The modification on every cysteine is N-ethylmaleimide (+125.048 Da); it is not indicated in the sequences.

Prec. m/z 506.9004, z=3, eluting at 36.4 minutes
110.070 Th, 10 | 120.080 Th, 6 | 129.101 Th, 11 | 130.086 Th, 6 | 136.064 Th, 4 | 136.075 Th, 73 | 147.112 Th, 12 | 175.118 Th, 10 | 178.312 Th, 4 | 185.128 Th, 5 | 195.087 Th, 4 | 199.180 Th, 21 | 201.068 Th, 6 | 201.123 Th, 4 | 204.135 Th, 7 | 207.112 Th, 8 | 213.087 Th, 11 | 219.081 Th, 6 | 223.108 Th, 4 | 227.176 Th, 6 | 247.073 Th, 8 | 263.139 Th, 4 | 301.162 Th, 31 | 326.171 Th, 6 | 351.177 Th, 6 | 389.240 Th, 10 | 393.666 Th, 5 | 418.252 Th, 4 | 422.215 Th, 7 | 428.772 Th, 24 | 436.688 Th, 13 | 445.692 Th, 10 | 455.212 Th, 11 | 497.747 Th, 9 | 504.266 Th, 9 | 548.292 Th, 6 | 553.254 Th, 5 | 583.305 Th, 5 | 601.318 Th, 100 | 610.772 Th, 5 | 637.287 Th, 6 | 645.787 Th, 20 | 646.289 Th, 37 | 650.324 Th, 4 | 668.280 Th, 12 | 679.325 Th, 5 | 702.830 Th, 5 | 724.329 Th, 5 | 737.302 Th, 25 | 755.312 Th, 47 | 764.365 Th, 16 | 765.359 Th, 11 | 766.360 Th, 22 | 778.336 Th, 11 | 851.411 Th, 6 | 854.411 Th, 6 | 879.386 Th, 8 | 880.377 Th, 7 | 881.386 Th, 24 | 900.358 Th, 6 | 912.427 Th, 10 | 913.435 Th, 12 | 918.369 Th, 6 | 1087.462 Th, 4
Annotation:
immonium H: 110.070
y(1)-H2O: 129.101
y(1)-NH3: 130.086
immonium Y: 136.075
y(1): 147.112
int(PD): 213.087
int(MD-CO): 219.081
int(MD): 247.073
y(5)++: 301.162
int(PDL): 326.171
b(4): 351.177
y(3): 389.240
b(5): 422.215
int(PDLE): 455.212
y(4): 504.266
b(6): 553.254
y(5)-H2O: 583.305
y(5): 601.318
b(7): 668.280
y(13)++: 724.329
b(8)-H2O: 737.302
b(8): 755.312
y(7): 851.411
b(9)-H2O: 900.358
b(9): 918.369
Candidates, best first:
- AAAHAMDSYPDLEK 0.99
Modified residues: none
Monoisotopic mass: 1517.6820 Da
Error: -1.8 ppm
Matched intensity: 54%
Backbone bonds with an ion: 10 of 13
From protein: BY PROTMAP: gi|472584091|gb|EMS21697.1| amino acid transmembrane transporter [Rhodosporidium toruloides NP11] gi|647394586|emb|CDR35817.1| RHTO0S01e07734g1_1 [Rhodosporidium toruloides] (FGENESH: predicted gene_10.19, A0A0K3CQ72)
Residues: 2-15
Organism: Rhodotorula toruloides
Stretches of unproven order: A2-H4, L12-E13

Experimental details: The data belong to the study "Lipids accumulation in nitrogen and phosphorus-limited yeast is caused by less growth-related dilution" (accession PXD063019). The study's record names Yarrowia lipolytica and Rhodotorula toruloides. Sample details: strain: IFO0880; material: cells; method: label-free data-dependent acquisition, Orbitrap Fusion Lumos. The protease used was trypsin. The peptide ions were fragmented by HCD.